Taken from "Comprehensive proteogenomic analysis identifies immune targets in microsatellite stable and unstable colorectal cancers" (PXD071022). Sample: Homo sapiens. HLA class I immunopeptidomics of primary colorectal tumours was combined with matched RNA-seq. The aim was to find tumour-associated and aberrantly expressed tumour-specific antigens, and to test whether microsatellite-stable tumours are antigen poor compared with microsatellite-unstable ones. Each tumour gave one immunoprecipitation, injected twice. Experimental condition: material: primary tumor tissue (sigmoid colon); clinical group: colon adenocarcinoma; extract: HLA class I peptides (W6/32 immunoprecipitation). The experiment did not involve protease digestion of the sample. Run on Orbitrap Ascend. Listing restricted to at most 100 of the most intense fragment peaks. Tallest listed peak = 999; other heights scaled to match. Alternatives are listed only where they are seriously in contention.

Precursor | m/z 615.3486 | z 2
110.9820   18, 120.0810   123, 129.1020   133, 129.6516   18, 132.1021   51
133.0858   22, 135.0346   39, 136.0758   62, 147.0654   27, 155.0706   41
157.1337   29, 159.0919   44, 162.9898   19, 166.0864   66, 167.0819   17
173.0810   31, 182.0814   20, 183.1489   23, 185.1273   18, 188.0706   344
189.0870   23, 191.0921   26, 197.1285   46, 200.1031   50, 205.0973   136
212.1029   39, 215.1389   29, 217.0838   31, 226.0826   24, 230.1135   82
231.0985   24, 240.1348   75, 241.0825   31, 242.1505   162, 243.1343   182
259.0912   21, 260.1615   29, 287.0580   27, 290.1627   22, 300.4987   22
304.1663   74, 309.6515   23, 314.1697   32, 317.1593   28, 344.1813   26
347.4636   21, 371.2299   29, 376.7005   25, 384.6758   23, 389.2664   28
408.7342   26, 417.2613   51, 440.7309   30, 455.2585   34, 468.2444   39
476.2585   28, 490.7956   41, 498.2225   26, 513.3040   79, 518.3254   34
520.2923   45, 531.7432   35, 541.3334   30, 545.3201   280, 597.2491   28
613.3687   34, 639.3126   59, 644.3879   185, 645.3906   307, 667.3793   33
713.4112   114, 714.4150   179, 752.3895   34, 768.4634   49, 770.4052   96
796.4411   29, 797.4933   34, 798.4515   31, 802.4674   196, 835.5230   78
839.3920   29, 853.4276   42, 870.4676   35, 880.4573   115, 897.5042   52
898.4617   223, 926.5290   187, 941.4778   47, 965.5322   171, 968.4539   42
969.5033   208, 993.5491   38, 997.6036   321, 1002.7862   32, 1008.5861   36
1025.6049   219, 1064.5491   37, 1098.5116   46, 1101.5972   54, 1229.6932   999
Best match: KELNKALEVW, probability 0.90
Modifications: none; Formula: C57H92N14O16; Theoretical neutral mass: 1228.6816 Da; Precursor mass error: +0.9 ppm; Backbone bonds with an ion: 6 of 9; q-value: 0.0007; Protein's organism: Homo sapiens; Neutral mass: 1228.683 Da; Residues the ladder does not order: E2-L3, N4-K5, A6-L7
Annotated peaks: W immonium (159.0919), y1 (205.0973), b2-H2O (240.1348), y2 (304.1663), b3 (371.2299), b8-NH3(2+) (455.2585), b4-NH3 (468.2444), b9(2+) (513.3040), b5 (613.3687), b6-NH3 (667.3793), b7 (797.4933), b8 (926.5290), a9 (997.6036), b9 (1025.6049), y9 (1101.5972), prec (1229.6932)